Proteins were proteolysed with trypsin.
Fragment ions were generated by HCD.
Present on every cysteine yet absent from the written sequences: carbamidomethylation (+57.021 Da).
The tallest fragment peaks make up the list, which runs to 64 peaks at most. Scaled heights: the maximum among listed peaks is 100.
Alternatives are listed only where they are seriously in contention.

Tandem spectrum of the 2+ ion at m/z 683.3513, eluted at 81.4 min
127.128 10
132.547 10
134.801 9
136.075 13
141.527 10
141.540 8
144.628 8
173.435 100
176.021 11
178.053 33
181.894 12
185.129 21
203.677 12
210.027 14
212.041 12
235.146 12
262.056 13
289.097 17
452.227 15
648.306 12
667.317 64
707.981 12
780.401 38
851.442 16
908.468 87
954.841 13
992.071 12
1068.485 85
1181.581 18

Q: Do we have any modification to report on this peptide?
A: No, none.

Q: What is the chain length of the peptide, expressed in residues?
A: Number of residues: 12.

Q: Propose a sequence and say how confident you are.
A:
- IAICGAISQYNR (very high)

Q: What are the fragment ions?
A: Imm-Y = 136.075 | b2 = 185.129 | int(CGA) = 289.097 | y3 = 452.227 | y5 = 667.317 | y6 = 780.401 | y7 = 851.442 | y8 = 908.468 | y9 = 1068.485 | y10 = 1181.581

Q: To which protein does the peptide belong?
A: Prostaglandin reductase 1 (Ptgr1, Q91YR9), residues 236 to 247.

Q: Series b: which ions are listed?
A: b2.

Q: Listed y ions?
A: y3, y5, y6, y7, y8, y9 and y10.